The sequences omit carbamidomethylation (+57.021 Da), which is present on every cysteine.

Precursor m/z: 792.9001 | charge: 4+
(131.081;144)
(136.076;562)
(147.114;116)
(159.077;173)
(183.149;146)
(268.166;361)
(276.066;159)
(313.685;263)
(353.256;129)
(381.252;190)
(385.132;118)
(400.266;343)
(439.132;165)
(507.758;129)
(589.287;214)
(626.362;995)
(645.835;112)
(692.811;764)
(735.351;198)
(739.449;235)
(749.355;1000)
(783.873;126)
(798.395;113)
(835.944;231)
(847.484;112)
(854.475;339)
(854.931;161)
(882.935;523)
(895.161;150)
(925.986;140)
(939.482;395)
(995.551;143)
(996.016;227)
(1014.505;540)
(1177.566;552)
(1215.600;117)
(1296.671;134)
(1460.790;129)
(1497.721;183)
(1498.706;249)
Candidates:
1) SCHTGLGRSAGWNIPIGLLYCDLPEPRK selected as M+1	90%
Modifications: only the fixed ones | Molecular formula: C139H219N41O40S2 | Matched intensity: 83% | Backbone bonds with an ion: 13 of 27 | Taxon: Homo sapiens | Order not shown by the fragments: S1-C2, T4-N13, P15-G17, P24-E25, P26-R27
Assigned peaks: 131.081 is TG-CO internal; 136.076 is imm(Y); 147.114 is y1; 159.077 is TG internal; 268.166 is PIG internal; 276.066 is CD internal; 313.685 is y5(2+); 381.252 is IPIG internal; 385.132 is b3; 400.266 is y3; 439.132 is YCD internal; 507.758 is y8(2+); 589.287 is y9(2+); 626.362 is y5; 645.835 is y10(2+); 692.811 is b13(2+); 739.449 is y6; 749.355 is b14(2+); 835.944 is y14(2+); 854.475 is y7; 882.935 is b17(2+); 939.482 is b18(2+); 996.016 is b19(2+); 1014.505 is y8; 1177.566 is y9; 1460.790 is y26(2+); 1497.721 is b14

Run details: Derived from Homo sapiens. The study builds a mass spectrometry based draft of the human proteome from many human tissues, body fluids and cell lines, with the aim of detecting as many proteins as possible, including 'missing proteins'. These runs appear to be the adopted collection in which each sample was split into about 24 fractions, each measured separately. Protease used: trypsin. Peptides were fragmented with HCD.